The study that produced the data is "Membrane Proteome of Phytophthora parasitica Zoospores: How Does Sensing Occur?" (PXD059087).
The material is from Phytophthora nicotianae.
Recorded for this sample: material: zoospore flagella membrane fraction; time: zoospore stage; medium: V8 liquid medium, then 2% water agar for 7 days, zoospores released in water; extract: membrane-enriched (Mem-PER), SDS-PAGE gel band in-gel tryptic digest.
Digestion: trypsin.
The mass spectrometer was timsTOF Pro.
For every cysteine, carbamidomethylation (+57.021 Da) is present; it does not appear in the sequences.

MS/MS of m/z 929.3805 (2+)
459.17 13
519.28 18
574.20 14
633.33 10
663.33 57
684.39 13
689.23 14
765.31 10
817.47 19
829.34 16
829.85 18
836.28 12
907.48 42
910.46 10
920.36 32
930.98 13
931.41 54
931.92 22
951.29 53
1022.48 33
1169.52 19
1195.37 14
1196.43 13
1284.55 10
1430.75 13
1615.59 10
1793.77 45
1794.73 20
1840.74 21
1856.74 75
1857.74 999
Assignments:
y5	519.28
y7 +GS	663.33
y10 +DPF	1022.48
y11 +M[Oxidation]	1169.52
y12 +D	1284.55
y15++ +EED	829.34
b4	459.17
b5 +D	574.20
b6 +D	689.23
b8 +M[Oxidation]D	951.29
p-H2O++	920.36
p	1857.74
Peptide candidates:
- AEEEDDM[Oxidation]DPFGSTSSPK - 99%
Modified residues: oxidation on M7
Molecular formula: C75H112N18O35S
Precursor error: +11.1 ppm
Bond coverage: 8 of 16
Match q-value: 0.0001
Order not shown by the fragments: A1-E2, P9-F10, G11-S12, T13-K17